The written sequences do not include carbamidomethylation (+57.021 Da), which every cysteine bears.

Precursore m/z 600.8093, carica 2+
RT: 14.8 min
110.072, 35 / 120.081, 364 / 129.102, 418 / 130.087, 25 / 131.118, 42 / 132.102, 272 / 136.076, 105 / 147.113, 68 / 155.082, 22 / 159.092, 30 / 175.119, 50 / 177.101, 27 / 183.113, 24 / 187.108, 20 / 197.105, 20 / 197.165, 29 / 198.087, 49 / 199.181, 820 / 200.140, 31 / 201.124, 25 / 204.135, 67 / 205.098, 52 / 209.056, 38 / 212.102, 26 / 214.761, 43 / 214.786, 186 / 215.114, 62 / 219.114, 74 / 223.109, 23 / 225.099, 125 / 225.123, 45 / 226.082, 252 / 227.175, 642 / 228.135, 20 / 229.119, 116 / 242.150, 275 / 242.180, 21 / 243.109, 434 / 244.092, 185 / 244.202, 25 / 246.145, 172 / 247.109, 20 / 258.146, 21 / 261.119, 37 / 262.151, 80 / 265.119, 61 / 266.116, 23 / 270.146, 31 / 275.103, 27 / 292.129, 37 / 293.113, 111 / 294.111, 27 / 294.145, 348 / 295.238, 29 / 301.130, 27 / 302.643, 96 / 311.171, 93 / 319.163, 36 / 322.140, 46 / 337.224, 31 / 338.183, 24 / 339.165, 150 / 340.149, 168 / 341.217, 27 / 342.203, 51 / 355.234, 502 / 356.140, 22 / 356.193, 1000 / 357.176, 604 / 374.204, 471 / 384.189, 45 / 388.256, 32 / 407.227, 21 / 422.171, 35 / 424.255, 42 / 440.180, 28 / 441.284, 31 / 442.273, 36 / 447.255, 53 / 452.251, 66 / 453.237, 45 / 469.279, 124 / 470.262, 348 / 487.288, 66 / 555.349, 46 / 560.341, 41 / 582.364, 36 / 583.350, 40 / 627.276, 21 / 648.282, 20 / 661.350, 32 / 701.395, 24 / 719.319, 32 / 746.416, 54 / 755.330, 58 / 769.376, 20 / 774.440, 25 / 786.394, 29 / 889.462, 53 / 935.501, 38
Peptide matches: {"FGSYWIKDGK": "highly likely"}
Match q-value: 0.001 | Protein match: monodehydroascorbate reductase (NADH) (LOC100825974, I1IT00) | Species: Brachypodium distachyon | Observed mass: 1199.604 Da | Residues the ladder does not order: F1-G2
Peak identities: 120.081: imm F | 129.102: y_1-H2O | 130.087: y_1-NH3 | 136.076: imm Y | 147.113: y_1 | 159.092: imm W | 177.101: a_2 | 187.108: y_2-NH3 | 204.135: y_2 | 205.098: b_2 | 292.129: b_3 | 319.163: y_3 | 447.255: y_4 | 560.341: y_5 | 746.416: y_6

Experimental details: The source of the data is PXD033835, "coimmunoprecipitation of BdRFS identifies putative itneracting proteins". The analysed material came from Brachypodium distachyon. The sample was digested using trypsin. Mass spectrometer Q Exactive HF, fragmentation HCD.